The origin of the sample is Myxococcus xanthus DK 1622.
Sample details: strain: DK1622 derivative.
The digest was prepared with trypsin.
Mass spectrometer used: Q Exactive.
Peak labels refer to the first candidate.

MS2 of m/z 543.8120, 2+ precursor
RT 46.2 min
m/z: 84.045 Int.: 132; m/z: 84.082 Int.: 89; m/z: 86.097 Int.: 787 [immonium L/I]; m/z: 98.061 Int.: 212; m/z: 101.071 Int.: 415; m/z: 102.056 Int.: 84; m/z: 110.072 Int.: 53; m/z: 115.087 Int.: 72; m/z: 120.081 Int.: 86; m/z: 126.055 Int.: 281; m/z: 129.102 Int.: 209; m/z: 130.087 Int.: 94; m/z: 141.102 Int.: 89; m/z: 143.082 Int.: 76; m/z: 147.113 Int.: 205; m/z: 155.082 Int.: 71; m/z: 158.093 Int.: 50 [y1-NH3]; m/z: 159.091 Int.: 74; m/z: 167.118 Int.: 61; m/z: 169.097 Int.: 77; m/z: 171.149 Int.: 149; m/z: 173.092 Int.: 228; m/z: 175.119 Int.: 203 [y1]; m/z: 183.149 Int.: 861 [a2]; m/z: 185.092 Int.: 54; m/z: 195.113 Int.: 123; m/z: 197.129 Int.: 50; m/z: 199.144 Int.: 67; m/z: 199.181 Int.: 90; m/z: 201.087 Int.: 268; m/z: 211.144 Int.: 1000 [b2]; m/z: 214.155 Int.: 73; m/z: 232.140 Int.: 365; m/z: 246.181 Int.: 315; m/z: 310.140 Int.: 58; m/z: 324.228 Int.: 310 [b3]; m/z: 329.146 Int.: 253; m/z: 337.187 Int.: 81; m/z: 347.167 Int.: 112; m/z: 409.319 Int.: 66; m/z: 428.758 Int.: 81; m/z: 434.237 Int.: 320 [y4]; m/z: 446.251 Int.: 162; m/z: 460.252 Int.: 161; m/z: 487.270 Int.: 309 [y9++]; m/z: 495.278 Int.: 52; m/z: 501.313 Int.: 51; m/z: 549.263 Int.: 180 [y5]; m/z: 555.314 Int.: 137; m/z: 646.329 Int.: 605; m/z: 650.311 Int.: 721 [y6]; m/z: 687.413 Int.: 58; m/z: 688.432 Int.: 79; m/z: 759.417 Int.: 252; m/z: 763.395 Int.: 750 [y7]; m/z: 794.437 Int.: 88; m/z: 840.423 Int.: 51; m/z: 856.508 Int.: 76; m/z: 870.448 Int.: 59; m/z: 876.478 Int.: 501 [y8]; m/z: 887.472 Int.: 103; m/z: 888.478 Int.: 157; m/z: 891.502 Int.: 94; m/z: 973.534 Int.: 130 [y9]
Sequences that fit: {"LPLITDTSAR": 0.99}
Mods: none | Monoisotopic mass: 1085.6081 Da | Precursor error: +1.3 ppm | Cleavages seen: 7 of 9 | Source protein: mannose-1-phosphate guanylyltransferase (MXAN_6501, Q1CY99) | Position in protein: 35-44 | Species: Myxococcus xanthus | Precursor neutral mass: 1085.609 Da
Probable second peptide in the scan: AEQIWLDGR, charge 2, m/z 544.28; its peaks: 201.087 is b2; 232.140 is y2; 329.146 is b3; 347.167 is y3; 460.252 is y4; 646.329 is y5; 759.417 is y6; 887.472 is y7